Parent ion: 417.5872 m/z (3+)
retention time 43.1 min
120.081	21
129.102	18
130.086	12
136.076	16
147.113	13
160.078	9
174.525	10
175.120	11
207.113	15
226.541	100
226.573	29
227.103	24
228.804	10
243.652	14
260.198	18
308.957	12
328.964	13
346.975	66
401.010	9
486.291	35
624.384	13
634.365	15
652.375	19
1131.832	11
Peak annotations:
  147.11 y1 +K
  260.20 y2 +I
  486.29 y4 +PE
  243.65 y4 2+
  652.38 b6
  129.10 y1-H2O
  130.09 y1-NH3
  634.37 b6-H2O
  624.38 a6
Best match: SPRPLTIPEIK (confidence 0.90)
Explained intensity: 30% | Measured neutral mass: 1249.740 Da | Order not shown by the fragments: S1-T6, P8-E9

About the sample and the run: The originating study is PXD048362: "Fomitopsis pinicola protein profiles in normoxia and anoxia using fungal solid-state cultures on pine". The analysed material came from Fomitopsis pinicola. Cleaved with trypsin. Instrument = Orbitrap Exploris 480.